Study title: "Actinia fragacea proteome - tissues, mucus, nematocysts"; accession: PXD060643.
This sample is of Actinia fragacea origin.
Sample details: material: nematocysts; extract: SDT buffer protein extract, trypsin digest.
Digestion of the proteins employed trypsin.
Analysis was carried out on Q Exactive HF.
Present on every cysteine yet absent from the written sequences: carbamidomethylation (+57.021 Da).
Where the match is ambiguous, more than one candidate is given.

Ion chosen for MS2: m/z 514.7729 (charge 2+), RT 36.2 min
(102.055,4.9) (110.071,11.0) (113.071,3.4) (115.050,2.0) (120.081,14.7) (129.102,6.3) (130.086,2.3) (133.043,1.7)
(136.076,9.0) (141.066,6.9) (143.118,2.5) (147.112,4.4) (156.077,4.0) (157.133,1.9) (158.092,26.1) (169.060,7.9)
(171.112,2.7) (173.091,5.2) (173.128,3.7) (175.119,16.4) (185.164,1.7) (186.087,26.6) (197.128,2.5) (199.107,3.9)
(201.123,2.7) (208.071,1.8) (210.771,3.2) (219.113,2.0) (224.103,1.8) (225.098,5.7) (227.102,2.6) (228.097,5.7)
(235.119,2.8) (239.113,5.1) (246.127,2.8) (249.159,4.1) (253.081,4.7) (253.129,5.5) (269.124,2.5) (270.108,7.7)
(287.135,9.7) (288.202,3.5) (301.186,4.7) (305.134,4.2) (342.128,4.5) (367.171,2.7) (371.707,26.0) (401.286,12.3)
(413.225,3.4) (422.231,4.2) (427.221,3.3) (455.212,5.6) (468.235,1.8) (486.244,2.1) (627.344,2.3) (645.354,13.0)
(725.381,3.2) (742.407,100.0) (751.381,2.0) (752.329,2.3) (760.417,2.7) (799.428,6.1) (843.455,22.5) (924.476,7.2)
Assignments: y1 175.119, y2 288.202, y3 401.286, y5 645.354, y6 742.407, y6(2+) 371.707, y7 843.455, y7(2+) 422.231, b2 186.087, b3 287.135, y5-H2O 627.344, y6-NH3 725.381, y7-H2O(2+) 413.225, b2-NH3 169.060, b3-H2O 269.124, b3-NH3 270.108, a2 158.092, int(TP-CO) 171.112, int(AT) 173.091, int(TP) 199.107, int(PE) 227.102, int(PED) 342.128, int(PEDL) 455.212, imm. E 102.055
Suggested sequence: NATPEDLIR [0.99]
Calculated mass: 1027.5298 Da | Mass error: +1.4 ppm | Intensity explained: 66% | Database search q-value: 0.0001 | Measured neutral mass: 1027.531 Da